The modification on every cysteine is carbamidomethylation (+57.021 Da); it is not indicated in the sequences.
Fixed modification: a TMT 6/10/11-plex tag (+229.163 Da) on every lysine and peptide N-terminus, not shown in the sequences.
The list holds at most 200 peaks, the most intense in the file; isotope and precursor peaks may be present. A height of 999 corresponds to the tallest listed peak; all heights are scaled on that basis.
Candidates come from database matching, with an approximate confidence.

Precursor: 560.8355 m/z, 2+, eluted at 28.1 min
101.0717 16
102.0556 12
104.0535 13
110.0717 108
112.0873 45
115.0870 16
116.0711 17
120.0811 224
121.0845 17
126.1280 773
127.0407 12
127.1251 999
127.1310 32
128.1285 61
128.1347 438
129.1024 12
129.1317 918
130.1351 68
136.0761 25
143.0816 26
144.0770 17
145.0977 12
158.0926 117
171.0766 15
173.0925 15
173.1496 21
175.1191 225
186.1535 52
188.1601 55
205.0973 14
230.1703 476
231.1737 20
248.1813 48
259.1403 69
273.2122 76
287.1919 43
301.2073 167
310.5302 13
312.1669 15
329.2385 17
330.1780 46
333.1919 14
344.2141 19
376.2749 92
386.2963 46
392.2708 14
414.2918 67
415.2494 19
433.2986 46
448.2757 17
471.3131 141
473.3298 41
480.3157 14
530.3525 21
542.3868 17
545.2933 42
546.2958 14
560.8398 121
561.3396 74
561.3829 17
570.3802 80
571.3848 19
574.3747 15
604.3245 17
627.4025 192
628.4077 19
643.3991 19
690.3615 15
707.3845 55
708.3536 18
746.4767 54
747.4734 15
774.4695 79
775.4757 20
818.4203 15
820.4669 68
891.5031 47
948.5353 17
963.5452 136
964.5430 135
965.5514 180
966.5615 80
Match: AIGVGFATR
Est. probability: 0.99
Mods: only the fixed ones
Mass error: -3.5 ppm
Matched intensity: 79%
From protein: Fatty acid binding protein 11a (fabp4a, Q66I80)
Position in protein: 23-31
Protein's organism: Danio rerio
Measured neutral mass: 1119.656 Da
Order taken from the database: A7-T8
Peaks accounted for: 112.0873 imm(R-NH3) | 120.0811 imm(F) | 121.0845 imm(F) isotope | 126.1280 reporter ion | 127.1251 reporter ion | 127.1310 reporter ion | 128.1285 reporter ion | 128.1347 reporter ion | 129.1317 reporter ion | 130.1351 reporter ion | 145.0977 int. AT-CO | 158.0926 y1-NH3 | 173.0925 int. AT | 175.1191 y1 | 205.0973 int. GF | 230.1703 tag ion | 231.1737 tag ion isotope | 259.1403 y2-NH3 | 273.2122 a1 | 301.2073 b1 | 330.1780 y3-NH3 | 386.2963 a2 | 414.2918 b2 | 471.3131 b3 | 542.3868 a4 | 560.8398 p(2+) | 561.3396 p(2+) isotope | 570.3802 b4 | 571.3848 b4 isotope | 627.4025 b5 | 628.4077 b5 isotope | 690.3615 y7-NH3 | 707.3845 y7 | 746.4767 a6 | 747.4734 a6 isotope | 774.4695 b6 | 775.4757 b6 isotope | 820.4669 y8

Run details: In terms of species, the sample is from Danio rerio. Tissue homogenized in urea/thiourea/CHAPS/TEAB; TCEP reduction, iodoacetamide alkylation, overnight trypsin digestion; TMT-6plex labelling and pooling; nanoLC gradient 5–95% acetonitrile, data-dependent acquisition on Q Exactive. Digestion protease: trypsin. Instrument for these spectra: Q Exactive.